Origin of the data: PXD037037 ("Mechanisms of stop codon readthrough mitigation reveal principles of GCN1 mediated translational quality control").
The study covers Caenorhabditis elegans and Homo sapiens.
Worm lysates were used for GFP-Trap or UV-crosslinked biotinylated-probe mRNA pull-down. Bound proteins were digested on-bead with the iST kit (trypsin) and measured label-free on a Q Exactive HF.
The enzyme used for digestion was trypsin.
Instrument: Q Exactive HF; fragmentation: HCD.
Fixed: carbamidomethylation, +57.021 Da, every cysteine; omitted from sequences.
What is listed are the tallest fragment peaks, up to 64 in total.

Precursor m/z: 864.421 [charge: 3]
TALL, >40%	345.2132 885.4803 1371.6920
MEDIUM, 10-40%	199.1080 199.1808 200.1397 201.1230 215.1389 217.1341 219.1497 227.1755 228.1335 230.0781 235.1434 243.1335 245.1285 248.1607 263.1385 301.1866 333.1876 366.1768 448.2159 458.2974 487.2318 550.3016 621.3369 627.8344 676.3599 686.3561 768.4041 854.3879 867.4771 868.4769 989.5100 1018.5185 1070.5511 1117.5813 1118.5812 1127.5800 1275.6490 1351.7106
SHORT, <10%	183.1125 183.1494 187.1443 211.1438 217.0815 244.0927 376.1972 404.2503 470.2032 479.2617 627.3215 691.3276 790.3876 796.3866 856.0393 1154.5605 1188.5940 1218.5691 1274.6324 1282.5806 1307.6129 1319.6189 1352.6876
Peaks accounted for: 691.3276 -> y_5 | 854.3879 -> y_6 +Y | 1282.5806 -> y_10 | 243.1335 -> b_2 +EL | 790.3876 -> y_6-CH4SO | 796.3866 -> b_8-NH3 | 215.1389 -> a_2
Top hit: ELLNGQSAQGPLTAEEVYLM[+15.9949]M[+15.9949]HK
Confidence: possible